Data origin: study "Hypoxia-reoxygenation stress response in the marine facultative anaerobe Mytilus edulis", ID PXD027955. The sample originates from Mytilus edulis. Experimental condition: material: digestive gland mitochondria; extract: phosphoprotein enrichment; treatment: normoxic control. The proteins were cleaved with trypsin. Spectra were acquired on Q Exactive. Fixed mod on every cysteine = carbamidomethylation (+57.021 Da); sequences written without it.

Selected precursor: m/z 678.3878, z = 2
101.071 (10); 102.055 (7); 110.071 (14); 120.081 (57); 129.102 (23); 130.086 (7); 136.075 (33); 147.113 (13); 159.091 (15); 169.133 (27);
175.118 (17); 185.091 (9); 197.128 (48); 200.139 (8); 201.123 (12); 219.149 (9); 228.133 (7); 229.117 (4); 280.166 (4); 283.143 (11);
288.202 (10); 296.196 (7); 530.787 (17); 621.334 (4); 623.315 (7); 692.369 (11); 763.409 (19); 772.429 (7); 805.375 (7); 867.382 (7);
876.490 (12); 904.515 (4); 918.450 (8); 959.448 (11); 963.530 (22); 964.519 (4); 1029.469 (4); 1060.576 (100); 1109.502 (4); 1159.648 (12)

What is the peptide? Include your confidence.
1) VPVPSLAAVEAFR | almost certain

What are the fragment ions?
1060.576 -> y10, 120.081 -> immonium F, 197.128 -> b2, 169.133 -> a2, 963.530 -> y9, 763.409 -> y7, 530.787 -> y10++, 175.118 -> y1, 201.123 -> internal SL, 876.490 -> y8, 1159.648 -> y11, 692.369 -> y6, 185.091 -> internal PS, 296.196 -> b3, 102.055 -> immonium E, 621.334 -> y5, 229.117 -> internal VE

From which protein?
Uncharacterized protein (MEDL_8298, A0A8S3QB74), residues 744 to 756; the same sequence is also encoded elsewhere (other genes: 1).

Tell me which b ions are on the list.
b2 and b3.

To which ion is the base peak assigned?
For m/z 1060.576, the assignment is y10: the last 10 residues (PSLAAVEAFR), charge 1+.